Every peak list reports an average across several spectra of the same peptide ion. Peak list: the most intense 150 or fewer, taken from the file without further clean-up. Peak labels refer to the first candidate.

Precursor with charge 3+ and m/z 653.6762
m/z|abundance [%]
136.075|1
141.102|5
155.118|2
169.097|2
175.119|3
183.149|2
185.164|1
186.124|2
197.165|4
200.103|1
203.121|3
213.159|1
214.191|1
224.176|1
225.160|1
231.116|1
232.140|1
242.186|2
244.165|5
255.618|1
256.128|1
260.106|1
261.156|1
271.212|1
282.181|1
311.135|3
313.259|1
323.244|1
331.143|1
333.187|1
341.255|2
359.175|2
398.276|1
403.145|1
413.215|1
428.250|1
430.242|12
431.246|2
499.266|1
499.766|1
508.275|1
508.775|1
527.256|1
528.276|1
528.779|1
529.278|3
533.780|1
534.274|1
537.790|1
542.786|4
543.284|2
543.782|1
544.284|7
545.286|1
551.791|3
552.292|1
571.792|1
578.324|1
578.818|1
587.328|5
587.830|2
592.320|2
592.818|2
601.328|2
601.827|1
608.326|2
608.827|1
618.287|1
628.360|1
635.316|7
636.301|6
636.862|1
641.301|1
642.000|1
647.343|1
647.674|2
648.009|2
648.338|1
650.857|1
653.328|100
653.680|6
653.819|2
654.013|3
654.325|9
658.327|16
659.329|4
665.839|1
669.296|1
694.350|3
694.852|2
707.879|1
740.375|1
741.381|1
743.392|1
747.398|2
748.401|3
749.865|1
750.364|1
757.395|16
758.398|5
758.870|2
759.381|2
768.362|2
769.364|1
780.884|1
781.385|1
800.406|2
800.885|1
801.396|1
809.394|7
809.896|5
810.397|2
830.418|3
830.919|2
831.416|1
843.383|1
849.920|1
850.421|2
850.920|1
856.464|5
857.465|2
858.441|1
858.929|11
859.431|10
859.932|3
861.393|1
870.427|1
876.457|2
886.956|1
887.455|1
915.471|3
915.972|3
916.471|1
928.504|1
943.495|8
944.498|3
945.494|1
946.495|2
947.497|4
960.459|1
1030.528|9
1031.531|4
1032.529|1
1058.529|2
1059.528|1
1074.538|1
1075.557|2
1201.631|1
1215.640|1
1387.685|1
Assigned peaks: 175.119 (y_1+ +R) | 232.140 (y_2+ +G) | 333.187 (y_3+ +T) | 430.242 (y_4+ +P) | 544.284 (y_5+ +N) | 658.327 (y_6+ +N) | 757.395 (y_7+ +V) | 856.464 (y_8+ +V) | 943.495 (y_9+ +S) | 1030.528 (y_10+ +S) | 242.186 (b_2+ +KI) | 341.255 (b_3+ +V) | 628.360 (b_6+ +TEG) | 743.392 (b_7+ +D) | 413.215 (y_4-NH3+) | 527.256 (y_5-NH3+) | 641.301 (y_6-NH3+) | 740.375 (y_7-NH3+) | 800.885 (y_15-H2O++) | 850.421 (y_16-H2O++) | 224.176 (b_2-H2O+) | 225.160 (b_2-NH3+) | 323.244 (b_3-H2O+) | 499.766 (b_9-H2O++) | 214.191 (a_2+) | 313.259 (a_3+) | 647.674 (parent-H2O+++) | 653.680 (parent+++) | 256.128 (int. PTG) | 403.145 (int. TEGD) | 431.246 (y_4+ 13C) | 545.286 (y_5+ 13C) | 648.009 (parent-H2O+++ 13C) | 648.338 (parent-H2O+++ 13C2) | 654.013 (parent+++ 13C) | 659.329 (y_6+ 13C) | 741.381 (y_7-NH3+ 13C) | 758.398 (y_7+ 13C) | 801.396 (y_15-H2O++ 13C) | 850.920 (y_16-H2O++ 13C) | 857.465 (y_8+ 13C) | 944.498 (y_9+ 13C) | 945.494 (y_9+ 13C2) | 1031.531 (y_10+ 13C) | 1032.529 (y_10+ 13C2)
Possible identities:
* KIVTEGDK(cm)SSVVNNPTGR	99%
Molecular formula: C81H139N25O31 | Backbone bonds with an ion: 14 of 17 | From protein: Stationary-phase-induced ribosome-associated protein (sra, P68191) | Position in protein: 22-39

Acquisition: Species of origin: Escherichia coli. Fragmentation technique: HCD.